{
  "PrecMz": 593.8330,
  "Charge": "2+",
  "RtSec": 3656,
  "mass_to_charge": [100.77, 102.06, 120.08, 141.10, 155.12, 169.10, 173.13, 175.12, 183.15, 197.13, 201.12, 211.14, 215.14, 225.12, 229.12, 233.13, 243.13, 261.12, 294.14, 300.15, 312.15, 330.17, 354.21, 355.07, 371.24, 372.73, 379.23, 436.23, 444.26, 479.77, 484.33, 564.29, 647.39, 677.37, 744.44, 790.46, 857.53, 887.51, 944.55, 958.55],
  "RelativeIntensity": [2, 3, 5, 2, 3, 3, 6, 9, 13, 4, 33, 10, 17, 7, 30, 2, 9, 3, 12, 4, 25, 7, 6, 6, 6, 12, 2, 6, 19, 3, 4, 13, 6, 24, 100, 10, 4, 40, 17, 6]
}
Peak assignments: 120.08 immonium F, 141.10 AP-CO internal, 169.10 AP internal, 175.12 y1+, 183.15 PL-CO internal, 201.12 a2+, 211.14 PL internal, 229.12 b2+, 300.15 b3+, 436.23 y3+, 444.26 y7++, 479.77 y8++, 564.29 y4+, 677.37 y5+, 790.46 y6+, 887.51 y7+, 958.55 y8+
Peptide call: DLAPLLQFNR
Match confidence: 0.99
Calculated monoisotopic mass: 1185.6506 Da | Error: +0.7 ppm | Observed mass: 1185.651 Da

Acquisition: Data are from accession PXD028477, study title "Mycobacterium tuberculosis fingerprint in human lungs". The study covers Homo sapiens and Mycobacterium tuberculosis H37Rv. Conditions of this sample: material: exhaled breath condensate; extract: total protein, trypsin digest. Digest: trypsin. Spectra from Q Exactive HF-X.